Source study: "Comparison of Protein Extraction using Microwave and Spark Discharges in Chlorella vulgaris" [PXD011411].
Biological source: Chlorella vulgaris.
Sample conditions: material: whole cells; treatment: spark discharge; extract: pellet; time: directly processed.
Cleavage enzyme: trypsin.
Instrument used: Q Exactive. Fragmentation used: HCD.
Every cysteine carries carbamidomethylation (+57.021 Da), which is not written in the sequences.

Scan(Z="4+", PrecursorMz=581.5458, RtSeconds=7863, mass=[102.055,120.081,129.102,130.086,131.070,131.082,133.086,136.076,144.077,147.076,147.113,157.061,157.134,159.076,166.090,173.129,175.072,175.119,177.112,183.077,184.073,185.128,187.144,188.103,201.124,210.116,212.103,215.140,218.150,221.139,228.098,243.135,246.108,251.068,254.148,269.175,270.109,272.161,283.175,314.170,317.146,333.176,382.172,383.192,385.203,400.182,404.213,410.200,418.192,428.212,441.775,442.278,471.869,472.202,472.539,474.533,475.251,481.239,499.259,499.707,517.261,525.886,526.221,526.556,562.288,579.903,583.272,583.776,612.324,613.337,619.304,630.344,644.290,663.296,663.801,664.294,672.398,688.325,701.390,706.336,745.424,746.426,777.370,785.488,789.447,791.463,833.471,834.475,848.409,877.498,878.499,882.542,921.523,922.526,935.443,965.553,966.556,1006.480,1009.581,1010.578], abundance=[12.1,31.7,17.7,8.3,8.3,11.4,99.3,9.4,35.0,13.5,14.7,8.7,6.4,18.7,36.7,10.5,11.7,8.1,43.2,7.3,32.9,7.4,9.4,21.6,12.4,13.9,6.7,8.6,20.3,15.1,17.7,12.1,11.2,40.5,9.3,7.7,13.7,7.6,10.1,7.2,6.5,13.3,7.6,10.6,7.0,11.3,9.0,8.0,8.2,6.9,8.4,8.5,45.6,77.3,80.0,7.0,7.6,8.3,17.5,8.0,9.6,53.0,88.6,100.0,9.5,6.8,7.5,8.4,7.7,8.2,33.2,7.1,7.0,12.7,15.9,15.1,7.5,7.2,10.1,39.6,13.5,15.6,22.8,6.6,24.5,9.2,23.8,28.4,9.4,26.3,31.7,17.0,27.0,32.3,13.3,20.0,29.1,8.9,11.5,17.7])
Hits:
#1 SSAATVLSSLSALEASAASGSAADAK - 0.99
Mods: none; Theoretical neutral mass: 2322.1551 Da; Precursor error: -0.4 ppm; Share of listed intensity explained: 19%; Bonds covered: 18 of 25; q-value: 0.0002; Organism: Chlorella vulgaris; Observed mass: 2322.154 Da; Residues whose order the peaks leave open: S8-E14
Peaks accounted for: {"y1": 147.113, "y2": 218.150, "y3": 333.176, "y4": 404.213, "y5": 475.251, "y6": 562.288, "y7": 619.304, "y8": 706.336, "y9": 777.370, "y10": 848.409, "y11": 935.443, "y12": 1006.480, "b2": 175.072, "b3": 246.108, "b4": 317.146, "b5": 418.192, "b6": 517.261, "b7": 630.344, "y1-18": 129.102, "y1-17": 130.086, "y2-17": 201.124, "y8-18": 688.325, "b2-18": 157.061, "b3-18": 228.098, "b5-18": 400.182, "a2": 147.076, "imm(E)": 102.055}